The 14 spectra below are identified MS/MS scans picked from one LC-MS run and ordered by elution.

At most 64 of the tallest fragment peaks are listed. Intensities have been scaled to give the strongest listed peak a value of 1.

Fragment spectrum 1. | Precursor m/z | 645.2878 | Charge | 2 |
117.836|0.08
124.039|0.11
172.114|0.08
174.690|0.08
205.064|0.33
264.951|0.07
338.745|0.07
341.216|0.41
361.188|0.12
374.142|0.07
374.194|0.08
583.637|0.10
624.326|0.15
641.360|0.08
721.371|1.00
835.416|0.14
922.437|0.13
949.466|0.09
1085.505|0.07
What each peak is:
m/z 624.326: y(6)
m/z 721.371: y(7)
m/z 361.188: y(7)++
m/z 835.416: y(8)
m/z 922.437: y(9)
m/z 1085.505: y(10)
m/z 205.064: b(2)
Candidate sequences:
1. GM[Oxidation]YSNPPSHGAR (0.90)

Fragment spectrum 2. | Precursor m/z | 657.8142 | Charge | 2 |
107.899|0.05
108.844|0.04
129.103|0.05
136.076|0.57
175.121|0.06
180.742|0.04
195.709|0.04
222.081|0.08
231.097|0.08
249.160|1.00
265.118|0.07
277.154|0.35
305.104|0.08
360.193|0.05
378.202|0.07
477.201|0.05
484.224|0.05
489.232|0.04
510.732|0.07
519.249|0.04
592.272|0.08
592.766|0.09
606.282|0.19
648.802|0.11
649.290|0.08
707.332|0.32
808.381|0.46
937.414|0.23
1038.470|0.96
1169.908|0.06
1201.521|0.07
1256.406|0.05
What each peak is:
m/z 175.121: y(1)
m/z 519.249: y(4)
m/z 606.282: y(5)
m/z 707.332: y(6)
m/z 808.381: y(7)
m/z 937.414: y(8)
m/z 1038.470: y(9)
m/z 1201.521: y(10)
m/z 277.154: b(2)
m/z 378.202: b(3)
m/z 510.732: y(9)-H2O++
m/z 592.272: y(10)-H2O++
m/z 592.766: y(10)-NH3++
m/z 360.193: b(3)-H2O
m/z 489.232: b(4)-H2O
m/z 249.160: a(2)
m/z 648.802: p-H2O++
m/z 649.290: p-NH3++
m/z 231.097: internal-TE
m/z 265.118: internal-YT
m/z 136.076: immonium Y
Candidate sequences:
1. IYTETTSENTR (0.99)

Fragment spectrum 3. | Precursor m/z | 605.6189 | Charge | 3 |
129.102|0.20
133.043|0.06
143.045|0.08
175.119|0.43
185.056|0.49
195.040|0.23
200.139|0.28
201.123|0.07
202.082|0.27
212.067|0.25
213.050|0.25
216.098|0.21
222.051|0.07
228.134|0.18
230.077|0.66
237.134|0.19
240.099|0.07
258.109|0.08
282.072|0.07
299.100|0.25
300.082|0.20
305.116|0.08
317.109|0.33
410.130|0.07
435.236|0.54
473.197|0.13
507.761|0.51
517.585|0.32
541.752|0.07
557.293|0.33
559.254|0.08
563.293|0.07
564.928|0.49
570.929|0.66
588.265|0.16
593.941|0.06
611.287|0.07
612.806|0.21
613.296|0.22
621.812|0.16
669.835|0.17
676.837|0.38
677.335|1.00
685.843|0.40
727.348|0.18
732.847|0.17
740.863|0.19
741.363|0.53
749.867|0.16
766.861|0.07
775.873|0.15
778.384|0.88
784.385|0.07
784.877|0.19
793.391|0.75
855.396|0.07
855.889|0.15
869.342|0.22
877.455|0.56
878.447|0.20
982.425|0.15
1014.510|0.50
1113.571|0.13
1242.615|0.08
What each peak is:
m/z 175.119: y(1)
m/z 435.236: y(3)
m/z 563.293: y(4)
m/z 677.335: y(5)
m/z 778.384: y(6)
m/z 877.455: y(7)
m/z 1014.510: y(8)
m/z 507.761: y(8)++
m/z 1113.571: y(9)
m/z 557.293: y(9)++
m/z 1242.615: y(10)
m/z 621.812: y(10)++
m/z 685.843: y(11)++
m/z 749.867: y(12)++
m/z 793.391: y(13)++
m/z 230.077: b(2)
m/z 317.109: b(3)
m/z 612.806: y(10)-H2O++
m/z 613.296: y(10)-NH3++
m/z 676.837: y(11)-H2O++
m/z 740.863: y(12)-H2O++
m/z 741.363: y(12)-NH3++
m/z 784.385: y(13)-H2O++
m/z 784.877: y(13)-NH3++
m/z 212.067: b(2)-H2O
m/z 213.050: b(2)-NH3
m/z 299.100: b(3)-H2O
m/z 300.082: b(3)-NH3
m/z 202.082: a(2)
m/z 201.123: internal-VT
m/z 216.098: internal-SQ
m/z 237.134: internal-VH
m/z 240.099: internal-QE-H2O
m/z 258.109: internal-QE
m/z 473.197: internal-SQQE
Candidate sequences:
1. DNSQQEVHVTNQPYR (0.99)

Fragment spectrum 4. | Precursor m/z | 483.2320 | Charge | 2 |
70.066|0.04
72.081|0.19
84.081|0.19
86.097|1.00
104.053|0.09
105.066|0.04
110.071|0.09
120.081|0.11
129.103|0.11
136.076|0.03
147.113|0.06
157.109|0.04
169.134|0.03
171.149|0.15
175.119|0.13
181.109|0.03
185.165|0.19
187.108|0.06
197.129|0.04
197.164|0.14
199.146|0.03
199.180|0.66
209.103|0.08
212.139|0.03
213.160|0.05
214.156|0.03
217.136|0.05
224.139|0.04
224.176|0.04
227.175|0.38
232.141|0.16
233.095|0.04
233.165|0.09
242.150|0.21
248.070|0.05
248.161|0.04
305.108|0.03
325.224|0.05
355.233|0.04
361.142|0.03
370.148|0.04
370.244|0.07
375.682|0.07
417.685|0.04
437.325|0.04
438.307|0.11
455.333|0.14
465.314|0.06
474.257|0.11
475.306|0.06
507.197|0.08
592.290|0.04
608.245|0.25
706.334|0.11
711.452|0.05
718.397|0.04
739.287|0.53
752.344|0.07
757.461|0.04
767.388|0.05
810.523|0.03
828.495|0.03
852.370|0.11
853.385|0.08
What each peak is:
m/z 175.119: y(1)
m/z 232.141: y(2)
m/z 507.197: y(4)
m/z 608.245: y(5)
m/z 739.287: y(6)
m/z 370.148: y(6)++
m/z 852.370: y(7)
m/z 227.175: b(2)
m/z 157.109: y(1)-H2O
m/z 361.142: y(6)-H2O++
m/z 417.685: y(7)-H2O++
m/z 199.180: a(2)
m/z 233.095: internal-MT
m/z 86.097: immonium L/I
m/z 104.053: immonium M
Candidate sequences:
1. ILMTC[Carbamidomethyl]DGR (0.99)

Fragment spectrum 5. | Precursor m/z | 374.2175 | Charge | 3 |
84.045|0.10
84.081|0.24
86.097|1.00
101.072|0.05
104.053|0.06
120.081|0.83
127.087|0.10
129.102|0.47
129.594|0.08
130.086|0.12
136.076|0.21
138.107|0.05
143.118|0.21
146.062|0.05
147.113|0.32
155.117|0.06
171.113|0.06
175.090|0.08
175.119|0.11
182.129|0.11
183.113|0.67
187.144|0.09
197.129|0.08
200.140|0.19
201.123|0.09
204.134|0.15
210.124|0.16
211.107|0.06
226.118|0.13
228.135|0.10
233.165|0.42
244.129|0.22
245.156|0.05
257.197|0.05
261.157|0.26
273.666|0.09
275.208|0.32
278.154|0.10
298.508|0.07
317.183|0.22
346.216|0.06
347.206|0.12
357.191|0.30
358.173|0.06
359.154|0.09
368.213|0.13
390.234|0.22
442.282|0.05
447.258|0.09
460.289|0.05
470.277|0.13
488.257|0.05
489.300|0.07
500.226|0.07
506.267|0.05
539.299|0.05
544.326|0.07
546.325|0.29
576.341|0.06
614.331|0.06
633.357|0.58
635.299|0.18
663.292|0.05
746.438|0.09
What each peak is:
m/z 147.113: y(1)
m/z 275.208: y(2)
m/z 138.107: y(2)++
m/z 390.234: y(3)
m/z 489.300: y(4)
m/z 245.156: y(4)++
m/z 546.325: y(5)
m/z 273.666: y(5)++
m/z 633.357: y(6)
m/z 317.183: y(6)++
m/z 746.438: y(7)
m/z 447.258: y(8)++
m/z 298.508: y(8)+++
m/z 228.135: b(2)
m/z 129.102: y(1)-H2O
m/z 130.086: y(1)-NH3
m/z 257.197: y(2)-H2O
m/z 129.594: y(2)-NH3++
m/z 210.124: b(2)-H2O
m/z 211.107: b(2)-NH3
m/z 357.191: b(3)-H2O
m/z 358.173: b(3)-NH3
m/z 470.277: b(4)-H2O
m/z 614.331: b(6)-H2O
m/z 101.072: a(1)
m/z 200.140: a(2)
m/z 347.206: a(3)
m/z 368.213: p-H2O+++
m/z 183.113: internal-LS-H2O
m/z 201.123: internal-LS
m/z 233.165: internal-FL-CO
m/z 244.129: internal-DK
m/z 261.157: internal-FL
m/z 359.154: internal-SGVD
m/z 84.045: immonium Q-NH3
m/z 84.081: immonium K-NH3
m/z 86.097: immonium L/I
m/z 120.081: immonium F
Candidate sequences:
1. QVFLSGVDKK (0.99)

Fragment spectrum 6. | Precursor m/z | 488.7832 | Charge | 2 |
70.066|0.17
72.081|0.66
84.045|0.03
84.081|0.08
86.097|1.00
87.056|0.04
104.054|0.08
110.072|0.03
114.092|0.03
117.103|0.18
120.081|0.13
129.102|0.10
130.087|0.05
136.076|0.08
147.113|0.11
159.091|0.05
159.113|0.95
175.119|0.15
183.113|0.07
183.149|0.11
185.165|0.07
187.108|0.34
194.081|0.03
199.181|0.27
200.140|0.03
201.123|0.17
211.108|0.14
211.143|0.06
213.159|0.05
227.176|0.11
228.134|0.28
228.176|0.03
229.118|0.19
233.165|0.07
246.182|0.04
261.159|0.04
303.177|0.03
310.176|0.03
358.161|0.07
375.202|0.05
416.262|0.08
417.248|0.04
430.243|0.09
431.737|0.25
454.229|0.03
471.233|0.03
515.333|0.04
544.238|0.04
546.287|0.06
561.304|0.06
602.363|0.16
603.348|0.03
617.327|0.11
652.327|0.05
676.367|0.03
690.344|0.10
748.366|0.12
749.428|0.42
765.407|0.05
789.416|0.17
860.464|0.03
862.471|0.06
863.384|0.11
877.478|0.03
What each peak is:
m/z 175.119: y(1)
m/z 303.177: y(2)
m/z 416.262: y(3)
m/z 515.333: y(4)
m/z 602.363: y(5)
m/z 749.428: y(6)
m/z 228.134: b(2)
m/z 375.202: b(3)
m/z 561.304: b(5)
m/z 860.464: y(7)-NH3
m/z 430.243: y(7)-H2O++
m/z 211.108: b(2)-NH3
m/z 200.140: a(2)
m/z 159.113: internal-SV-CO
m/z 185.165: internal-VL-CO
m/z 187.108: internal-SV
m/z 213.159: internal-VL
m/z 72.081: immonium V
m/z 84.045: immonium Q-NH3
m/z 86.097: immonium L/I
m/z 120.081: immonium F
Candidate sequences:
1. VQFSVLQR (0.99)

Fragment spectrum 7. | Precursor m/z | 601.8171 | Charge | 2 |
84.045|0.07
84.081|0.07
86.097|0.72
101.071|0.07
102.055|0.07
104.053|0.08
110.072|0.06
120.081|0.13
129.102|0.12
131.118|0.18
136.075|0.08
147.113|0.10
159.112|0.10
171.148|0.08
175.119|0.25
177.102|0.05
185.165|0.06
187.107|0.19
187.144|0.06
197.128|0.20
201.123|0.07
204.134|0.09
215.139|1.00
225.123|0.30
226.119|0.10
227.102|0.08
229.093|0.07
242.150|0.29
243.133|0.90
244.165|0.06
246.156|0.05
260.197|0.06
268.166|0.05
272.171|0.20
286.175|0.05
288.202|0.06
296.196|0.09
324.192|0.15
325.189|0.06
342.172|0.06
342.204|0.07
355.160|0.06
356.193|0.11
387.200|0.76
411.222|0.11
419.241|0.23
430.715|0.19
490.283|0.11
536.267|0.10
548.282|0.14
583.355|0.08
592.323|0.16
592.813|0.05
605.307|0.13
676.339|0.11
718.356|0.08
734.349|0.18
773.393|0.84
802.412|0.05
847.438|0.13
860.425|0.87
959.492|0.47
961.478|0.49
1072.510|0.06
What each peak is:
m/z 175.119: y(1)
m/z 288.202: y(2)
m/z 419.241: y(3)
m/z 490.283: y(4)
m/z 605.307: y(5)
m/z 734.349: y(6)
m/z 847.438: y(7)
m/z 961.478: y(8)
m/z 242.150: b(2)
m/z 356.193: b(3)
m/z 1072.510: y(9)-NH3
m/z 536.267: y(9)-H2O++
m/z 225.123: b(2)-NH3
m/z 592.813: p-H2O++
m/z 84.045: immonium E-H2O
m/z 86.097: immonium L/I
m/z 101.071: immonium Q
m/z 102.055: immonium E
m/z 104.053: immonium M
Candidate sequences:
1. IQNLEDAMIR (0.90)
Probably co-isolated: ELVSPQEFPR (2+, m/z 601.31): b(2) 243.133, y(2) 272.171, b(3) 342.204, y(4) 548.282, y(5) 676.339, y(6) 773.393, y(7) 860.425, y(8) 959.492

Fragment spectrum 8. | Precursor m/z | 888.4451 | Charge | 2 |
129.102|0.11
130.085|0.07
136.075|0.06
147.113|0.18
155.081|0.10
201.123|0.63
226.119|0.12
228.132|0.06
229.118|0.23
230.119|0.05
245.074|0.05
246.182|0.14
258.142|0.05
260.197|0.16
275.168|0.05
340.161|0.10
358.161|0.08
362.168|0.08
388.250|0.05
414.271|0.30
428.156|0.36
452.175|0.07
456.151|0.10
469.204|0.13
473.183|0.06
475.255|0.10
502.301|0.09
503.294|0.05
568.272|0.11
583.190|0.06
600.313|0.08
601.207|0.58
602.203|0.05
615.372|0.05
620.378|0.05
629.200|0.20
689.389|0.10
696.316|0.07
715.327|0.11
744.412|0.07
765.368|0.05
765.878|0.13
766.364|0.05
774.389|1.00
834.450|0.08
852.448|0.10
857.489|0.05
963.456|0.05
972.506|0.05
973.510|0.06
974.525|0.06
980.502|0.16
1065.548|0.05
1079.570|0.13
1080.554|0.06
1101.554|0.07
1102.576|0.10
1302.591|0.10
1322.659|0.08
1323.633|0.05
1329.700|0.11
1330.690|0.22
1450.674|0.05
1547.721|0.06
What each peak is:
m/z 147.113: y(1)
m/z 246.182: y(2)
m/z 475.255: y(4)
m/z 689.389: y(6)
m/z 852.448: y(7)
m/z 980.502: y(8)
m/z 1079.570: y(9)
m/z 1322.659: y(11)
m/z 774.389: y(14)++
m/z 229.118: b(2)
m/z 568.272: b(6)
m/z 129.102: y(1)-H2O
m/z 130.085: y(1)-NH3
m/z 765.878: y(14)-NH3++
m/z 201.123: a(2)
m/z 155.081: internal-PG
m/z 226.119: internal-PGA
m/z 340.161: internal-PGAN
m/z 469.204: internal-PGANE
m/z 136.075: immonium Y
m/z 230.119: b(2) isotope
Candidate sequences:
1. DIPGANEVQYTLNDVK (0.99)

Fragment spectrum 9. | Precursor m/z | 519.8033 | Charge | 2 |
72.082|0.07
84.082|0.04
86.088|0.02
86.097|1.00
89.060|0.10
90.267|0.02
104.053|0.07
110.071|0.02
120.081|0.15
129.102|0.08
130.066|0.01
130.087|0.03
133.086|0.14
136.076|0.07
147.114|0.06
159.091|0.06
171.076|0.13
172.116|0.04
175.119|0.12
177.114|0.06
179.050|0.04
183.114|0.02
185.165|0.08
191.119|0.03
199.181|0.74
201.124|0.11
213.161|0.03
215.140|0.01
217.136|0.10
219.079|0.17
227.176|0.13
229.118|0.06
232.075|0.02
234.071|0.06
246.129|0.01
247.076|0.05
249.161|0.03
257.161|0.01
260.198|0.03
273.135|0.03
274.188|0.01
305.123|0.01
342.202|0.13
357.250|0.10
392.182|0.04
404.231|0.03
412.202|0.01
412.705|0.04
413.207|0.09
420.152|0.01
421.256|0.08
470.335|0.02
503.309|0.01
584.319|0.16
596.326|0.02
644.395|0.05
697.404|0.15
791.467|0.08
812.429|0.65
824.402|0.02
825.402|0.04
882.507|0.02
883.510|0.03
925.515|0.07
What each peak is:
m/z 175.119: y(1)
m/z 274.188: y(2)
m/z 421.256: y(3)
m/z 584.319: y(4)
m/z 697.404: y(5)
m/z 812.429: y(6)
m/z 925.515: y(7)
m/z 227.176: b(2)
m/z 342.202: b(3)
m/z 257.161: y(2)-NH3
m/z 404.231: y(3)-NH3
m/z 199.181: a(2)
m/z 201.124: internal-ID-CO
m/z 229.118: internal-ID
m/z 392.182: internal-DLY
m/z 72.082: immonium V
m/z 86.097: immonium L/I
m/z 120.081: immonium F
m/z 136.076: immonium Y
Candidate sequences:
1. LIDLYFVR (0.99)

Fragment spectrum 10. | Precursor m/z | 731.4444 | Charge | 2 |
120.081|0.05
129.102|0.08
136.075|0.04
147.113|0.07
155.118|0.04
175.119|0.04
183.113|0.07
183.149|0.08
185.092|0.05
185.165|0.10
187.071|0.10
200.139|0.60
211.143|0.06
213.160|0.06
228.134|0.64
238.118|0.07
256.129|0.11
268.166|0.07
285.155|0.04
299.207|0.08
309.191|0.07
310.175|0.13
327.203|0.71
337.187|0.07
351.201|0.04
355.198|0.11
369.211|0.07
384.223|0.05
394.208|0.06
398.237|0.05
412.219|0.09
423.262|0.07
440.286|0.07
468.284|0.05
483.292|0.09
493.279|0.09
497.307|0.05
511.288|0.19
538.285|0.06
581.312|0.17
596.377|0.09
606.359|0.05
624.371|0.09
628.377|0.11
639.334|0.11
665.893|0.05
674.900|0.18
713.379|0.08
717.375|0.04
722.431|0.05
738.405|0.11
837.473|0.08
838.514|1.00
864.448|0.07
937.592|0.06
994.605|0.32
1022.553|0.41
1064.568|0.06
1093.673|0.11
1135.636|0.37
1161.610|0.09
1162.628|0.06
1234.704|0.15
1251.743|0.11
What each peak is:
m/z 175.119: y(1)
m/z 628.377: y(6)
m/z 838.514: y(8)
m/z 994.605: y(10)
m/z 1093.673: y(11)
m/z 1251.743: y(13)
m/z 674.900: y(14)++
m/z 211.143: b(2)
m/z 268.166: b(3)
m/z 369.211: b(4)
m/z 468.284: b(5)
m/z 624.371: b(7)
m/z 1234.704: y(13)-NH3
m/z 665.893: y(14)-H2O++
m/z 351.201: b(4)-H2O
m/z 606.359: b(7)-H2O
m/z 183.149: a(2)
m/z 596.377: a(7)
m/z 722.431: p-H2O++
m/z 238.118: internal-PGT-H2O
m/z 256.129: internal-PGT
m/z 355.198: internal-PGTV
m/z 412.219: internal-PGTVG
m/z 511.288: internal-PGTVGV
Candidate sequences:
1. IPGTVGVPLPGVSIR (0.99)
Probably co-isolated: NLVIGQVVTDIYK (2+, m/z 731.42): y(1) 147.113, b(2) 228.134, y(2) 310.175, b(3) 327.203, y(3) 423.262, b(4) 440.286, b(5) 497.307, y(4) 538.285, y(5) 639.334, y(6) 738.405, y(7) 837.473, y(9) 1022.553, y(10) 1135.636

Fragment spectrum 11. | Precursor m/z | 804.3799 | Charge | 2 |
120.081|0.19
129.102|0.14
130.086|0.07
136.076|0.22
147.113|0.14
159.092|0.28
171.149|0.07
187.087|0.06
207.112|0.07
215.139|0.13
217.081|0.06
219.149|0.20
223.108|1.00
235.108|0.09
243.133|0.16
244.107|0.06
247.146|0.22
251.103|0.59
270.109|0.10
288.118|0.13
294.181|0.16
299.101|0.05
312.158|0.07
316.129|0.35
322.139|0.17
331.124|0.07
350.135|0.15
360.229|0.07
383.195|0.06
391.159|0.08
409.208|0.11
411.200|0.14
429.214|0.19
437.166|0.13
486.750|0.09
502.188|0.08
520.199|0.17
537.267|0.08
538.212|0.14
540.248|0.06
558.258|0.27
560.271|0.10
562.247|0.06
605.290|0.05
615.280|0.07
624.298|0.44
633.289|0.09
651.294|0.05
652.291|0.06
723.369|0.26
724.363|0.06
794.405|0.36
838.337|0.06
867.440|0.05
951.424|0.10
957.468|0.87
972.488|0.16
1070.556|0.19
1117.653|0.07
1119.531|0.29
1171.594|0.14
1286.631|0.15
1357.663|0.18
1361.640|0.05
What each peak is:
m/z 147.113: y(1)
m/z 294.181: y(2)
m/z 409.208: y(3)
m/z 537.267: y(4)
m/z 624.298: y(5)
m/z 723.369: y(6)
m/z 794.405: y(7)
m/z 957.468: y(8)
m/z 1070.556: y(9)
m/z 1171.594: y(10)
m/z 1286.631: y(11)
m/z 1357.663: y(12)
m/z 251.103: b(2)
m/z 322.139: b(3)
m/z 437.166: b(4)
m/z 538.212: b(5)
m/z 651.294: b(6)
m/z 129.102: y(1)-H2O
m/z 130.086: y(1)-NH3
m/z 520.199: b(5)-H2O
m/z 633.289: b(6)-H2O
m/z 223.108: a(2)
m/z 207.112: internal-YA-CO
m/z 215.139: internal-TI
m/z 217.081: internal-DT
m/z 235.108: internal-YA
m/z 270.109: internal-ADT-H2O
m/z 288.118: internal-ADT
m/z 331.124: internal-SQD
m/z 350.135: internal-YAD
m/z 391.159: internal-QDF
m/z 120.081: immonium F
m/z 136.076: immonium Y
Candidate sequences:
1. SYADTIYAVSQDFK (0.99)

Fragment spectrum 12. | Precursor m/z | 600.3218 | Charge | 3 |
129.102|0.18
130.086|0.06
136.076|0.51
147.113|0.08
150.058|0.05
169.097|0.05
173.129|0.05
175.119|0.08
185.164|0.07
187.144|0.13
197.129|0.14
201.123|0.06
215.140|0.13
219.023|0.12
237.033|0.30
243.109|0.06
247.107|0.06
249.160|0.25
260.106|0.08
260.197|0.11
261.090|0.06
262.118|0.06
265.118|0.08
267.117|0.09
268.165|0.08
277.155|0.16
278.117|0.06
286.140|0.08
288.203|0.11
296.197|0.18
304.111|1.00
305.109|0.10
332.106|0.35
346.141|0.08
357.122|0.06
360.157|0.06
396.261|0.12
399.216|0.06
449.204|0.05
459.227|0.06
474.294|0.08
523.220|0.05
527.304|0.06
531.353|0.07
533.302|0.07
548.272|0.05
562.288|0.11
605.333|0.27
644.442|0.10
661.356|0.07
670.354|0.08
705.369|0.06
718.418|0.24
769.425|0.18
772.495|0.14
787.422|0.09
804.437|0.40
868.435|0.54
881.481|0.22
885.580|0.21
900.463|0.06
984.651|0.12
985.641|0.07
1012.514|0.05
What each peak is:
m/z 147.113: y(1)
m/z 260.197: y(2)
m/z 474.294: y(4)
m/z 605.333: y(5)
m/z 718.418: y(6)
m/z 881.481: y(7)
m/z 1012.514: y(8)
m/z 129.102: y(1)-H2O
m/z 130.086: y(1)-NH3
m/z 670.354: b(6)-H2O
m/z 769.425: b(7)-H2O
m/z 900.463: b(8)-H2O
m/z 265.118: a(2)
m/z 268.165: internal-PAV
m/z 346.141: internal-MDV
m/z 360.157: internal-IMD
m/z 396.261: internal-VKPA
m/z 459.227: internal-IMDV
m/z 523.220: internal-YIMD
m/z 136.076: immonium Y
Candidate sequences:
1. EYVKPAVMYIMDVLK (0.99)
Probably co-isolated: ITVLQLSALLK (2+, m/z 599.89): b(2) 215.140, y(5) 531.353, y(7) 772.495, y(8) 885.580, y(9) 984.651

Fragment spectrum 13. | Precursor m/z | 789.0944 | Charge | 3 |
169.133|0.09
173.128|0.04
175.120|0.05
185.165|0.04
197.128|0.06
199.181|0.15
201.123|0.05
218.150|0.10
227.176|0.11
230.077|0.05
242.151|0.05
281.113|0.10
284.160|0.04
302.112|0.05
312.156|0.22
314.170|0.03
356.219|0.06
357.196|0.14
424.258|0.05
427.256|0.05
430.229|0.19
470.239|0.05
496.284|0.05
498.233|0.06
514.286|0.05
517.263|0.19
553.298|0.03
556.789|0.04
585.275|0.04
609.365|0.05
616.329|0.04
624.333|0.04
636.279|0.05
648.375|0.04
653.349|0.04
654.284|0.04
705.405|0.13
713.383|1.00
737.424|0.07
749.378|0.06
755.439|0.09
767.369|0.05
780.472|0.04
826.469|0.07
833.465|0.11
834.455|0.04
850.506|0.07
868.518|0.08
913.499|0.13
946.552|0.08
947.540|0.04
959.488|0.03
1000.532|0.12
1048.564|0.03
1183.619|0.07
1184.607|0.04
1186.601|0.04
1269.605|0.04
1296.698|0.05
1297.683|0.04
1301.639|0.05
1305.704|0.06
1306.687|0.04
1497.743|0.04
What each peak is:
m/z 218.150: y(2)
m/z 430.229: y(4)
m/z 517.263: y(5)
m/z 616.329: y(6)
m/z 713.383: y(7)
m/z 357.196: y(7)++
m/z 826.469: y(8)
m/z 913.499: y(9)
m/z 1000.532: y(10)
m/z 1186.601: y(11)
m/z 1301.639: y(12)
m/z 749.378: y(14)++
m/z 227.176: b(2)
m/z 356.219: b(3)
m/z 427.256: b(4)
m/z 514.286: b(5)
m/z 868.518: b(9)
m/z 201.123: y(2)-NH3
m/z 609.365: b(6)-H2O
m/z 737.424: b(8)-H2O
m/z 850.506: b(9)-H2O
m/z 199.181: a(2)
m/z 169.133: internal-PV-CO
m/z 197.128: internal-PV
m/z 242.151: internal-IAG
m/z 284.160: internal-PVS
m/z 302.112: internal-DW
m/z 312.156: internal-PVD
m/z 314.170: internal-IEA
m/z 498.233: internal-PVDW
Candidate sequences:
1. LIEASIAGLPVDWSSIPVSPDAK (0.99)

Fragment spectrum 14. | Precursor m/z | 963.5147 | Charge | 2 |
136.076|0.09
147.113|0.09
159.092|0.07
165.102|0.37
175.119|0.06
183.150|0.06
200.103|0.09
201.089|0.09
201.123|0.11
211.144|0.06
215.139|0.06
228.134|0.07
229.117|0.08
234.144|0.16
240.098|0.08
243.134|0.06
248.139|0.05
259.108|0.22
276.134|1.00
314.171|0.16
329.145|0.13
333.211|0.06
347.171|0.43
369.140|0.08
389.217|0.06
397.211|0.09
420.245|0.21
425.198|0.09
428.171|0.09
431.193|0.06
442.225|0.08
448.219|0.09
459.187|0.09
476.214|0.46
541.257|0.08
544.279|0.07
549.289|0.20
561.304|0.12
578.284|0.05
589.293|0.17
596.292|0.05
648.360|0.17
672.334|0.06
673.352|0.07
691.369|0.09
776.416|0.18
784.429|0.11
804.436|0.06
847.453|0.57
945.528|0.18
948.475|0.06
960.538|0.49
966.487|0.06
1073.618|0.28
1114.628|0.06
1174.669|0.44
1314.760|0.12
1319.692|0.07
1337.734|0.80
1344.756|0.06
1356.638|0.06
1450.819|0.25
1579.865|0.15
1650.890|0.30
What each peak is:
m/z 147.113: y(1)
m/z 234.144: y(2)
m/z 333.211: y(3)
m/z 420.245: y(4)
m/z 549.289: y(5)
m/z 648.360: y(6)
m/z 776.416: y(7)
m/z 847.453: y(8)
m/z 960.538: y(9)
m/z 1073.618: y(10)
m/z 1174.669: y(11)
m/z 1337.734: y(12)
m/z 1450.819: y(13)
m/z 1579.865: y(14)
m/z 1650.890: y(15)
m/z 276.134: b(2)
m/z 347.171: b(3)
m/z 476.214: b(4)
m/z 589.293: b(5)
m/z 966.487: b(8)
m/z 259.108: b(2)-NH3
m/z 459.187: b(4)-NH3
m/z 948.475: b(8)-H2O
m/z 248.139: a(2)
m/z 448.219: a(4)
m/z 561.304: a(5)
m/z 200.103: internal-QA
m/z 201.089: internal-AE
m/z 201.123: internal-VE-CO
m/z 215.139: internal-TL
m/z 228.134: internal-QV
m/z 229.117: internal-VE
m/z 243.134: internal-EI
m/z 314.171: internal-AEI
m/z 329.145: internal-QAE
m/z 136.076: immonium Y
Candidate sequences:
1. FQAEIYTLIAQVESVSK (0.99)

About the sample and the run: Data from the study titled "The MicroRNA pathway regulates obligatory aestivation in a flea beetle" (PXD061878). Taxon: Psylliodes chrysocephalus. Recorded for this sample: material: whole body, adult females (pool of 4). Proteins were digested with trypsin. The fragmentation method was HCD, and the measurements were made on Q Exactive.